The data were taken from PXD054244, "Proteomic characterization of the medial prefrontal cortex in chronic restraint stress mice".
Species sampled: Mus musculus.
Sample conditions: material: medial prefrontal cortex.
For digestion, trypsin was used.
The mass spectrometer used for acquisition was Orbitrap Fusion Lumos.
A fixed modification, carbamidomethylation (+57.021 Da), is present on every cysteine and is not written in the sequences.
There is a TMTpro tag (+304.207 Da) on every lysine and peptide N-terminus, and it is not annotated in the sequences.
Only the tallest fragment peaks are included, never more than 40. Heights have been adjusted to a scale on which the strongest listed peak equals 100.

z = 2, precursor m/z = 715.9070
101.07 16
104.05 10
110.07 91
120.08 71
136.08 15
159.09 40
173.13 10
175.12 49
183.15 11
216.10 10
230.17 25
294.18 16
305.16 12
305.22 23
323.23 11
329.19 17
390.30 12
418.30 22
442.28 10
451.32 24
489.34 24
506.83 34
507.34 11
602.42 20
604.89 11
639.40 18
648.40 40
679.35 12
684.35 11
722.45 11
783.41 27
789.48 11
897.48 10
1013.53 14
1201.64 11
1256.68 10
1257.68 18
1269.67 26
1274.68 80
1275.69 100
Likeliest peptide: LTEVSQFFR
Confidence: highly likely, 95%
Elemental formula: C60[13C]7H104N14[15N]2O18 | Calculated mass: 1429.7890 Da | Mass error: +7.3 ppm | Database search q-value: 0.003
Peak annotations: {"imm. Q": 101.07, "imm. F": 120.08, "y1": 175.12, "y2-NH3": 305.16, "cleaved tag": 305.22, "a1": 390.30, "b1": 418.30, "b3": 648.40, "y5": 684.35, "y6": 783.41, "b8": 1256.68}